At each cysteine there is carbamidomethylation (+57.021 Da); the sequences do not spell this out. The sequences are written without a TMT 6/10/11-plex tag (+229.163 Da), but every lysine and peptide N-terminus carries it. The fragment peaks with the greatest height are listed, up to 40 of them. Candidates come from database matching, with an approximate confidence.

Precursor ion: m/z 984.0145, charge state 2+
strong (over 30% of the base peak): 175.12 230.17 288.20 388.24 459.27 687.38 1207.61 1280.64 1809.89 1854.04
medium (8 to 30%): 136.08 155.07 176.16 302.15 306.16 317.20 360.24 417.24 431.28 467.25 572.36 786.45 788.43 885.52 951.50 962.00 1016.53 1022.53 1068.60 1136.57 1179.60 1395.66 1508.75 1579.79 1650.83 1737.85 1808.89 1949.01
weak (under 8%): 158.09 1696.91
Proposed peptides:
  SAALDTYANAITEEIR, 0.99
Modified residues: only the fixed ones
Formula: C82[13C]4H140N21[15N]O30
Precursor mass error: -3.3 ppm
Share of listed intensity explained: 65%
Backbone bonds with an ion: 13 of 15
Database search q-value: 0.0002
Protein match: Fibronectin type-III domain-containing protein (NEMVEDRAFT_v1g242265, A7S1W3)
Precursor neutral mass: 1966.014 Da
Annotated peaks:
- y1 +R, 175.12
- y2 +I, 288.20
- y3 +E, 417.24
- y9, 1016.53
- y10 +Y, 1179.60
- y11 +T, 1280.64
- y12 +D, 1395.66
- y13 +L, 1508.75
- y14 +A, 1579.79
- y15 +A, 1650.83
- b1 +S, 317.20
- b2 +A, 388.24
- b3 +A, 459.27
- b4 +L, 572.36
- b5 +D, 687.38
- b6 +T, 788.43
- b7 +Y, 951.50
- b8 +A, 1022.53
- b9 +N, 1136.57
- b10 +A, 1207.61
- y1-NH3, 158.09
- a2, 360.24
- a3, 431.28
- imm(Y), 136.08
- whole tag, 230.17

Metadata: Sample from Nematostella vectensis. The sample: material: decellularized mesoglea (extracellular matrix). Peptides were produced with trypsin as the protease. Data were collected on Q Exactive.